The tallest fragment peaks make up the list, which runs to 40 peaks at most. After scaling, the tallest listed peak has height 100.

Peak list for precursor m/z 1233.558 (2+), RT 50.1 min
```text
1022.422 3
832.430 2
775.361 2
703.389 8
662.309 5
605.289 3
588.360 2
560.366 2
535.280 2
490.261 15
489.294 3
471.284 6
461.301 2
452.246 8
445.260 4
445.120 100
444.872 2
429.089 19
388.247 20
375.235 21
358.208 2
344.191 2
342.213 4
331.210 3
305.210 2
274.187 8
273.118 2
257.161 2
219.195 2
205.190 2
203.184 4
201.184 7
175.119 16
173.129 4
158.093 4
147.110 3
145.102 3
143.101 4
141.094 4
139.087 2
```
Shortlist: {"(itraq8)-M(ox)TVDESGQLVSC(cam)SM(ox)DDTVR": "90%"}
Modified residues: an iTRAQ 8-plex tag on the N-terminus, oxidation on M1, carbamidomethylation on C12 and oxidation on M14; Molecular formula: C90[13C]7H164N27[15N]O40S3; Calculated mass: 2465.1027 Da; Explained intensity: 34%; Bonds covered: 6 of 18; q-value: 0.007; Measured neutral mass: 2465.101 Da; Order not fixed by the main ion series: T2-M14
Fragment annotation: 158.093 (y1-NH3), 175.119 (y1), 257.161 (y2-NH3), 273.118 (int. SGQ), 274.187 (y2), 305.210 (cleaved tag), 358.208 (y3-NH3), 375.235 (y3), 452.246 (b1), 489.294 (b2-CH4SO), 490.261 (y4), 535.280 (b2-H2O), 588.360 (b3-CH4SO), 605.289 (y5), 703.389 (b4-CH4SO), 775.361 (y7-CH4SO), 832.430 (b5-CH4SO), 1022.422 (y9-CH4SO)

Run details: The specimen is from Rattus rattus. Sample conditions: material: INS-1E insulinoma cells; strain: INS-1E. Proteins were subjected to digestion with trypsin. The mass spectrometer used was LTQ Orbitrap Velos, with HCD as the fragmentation method.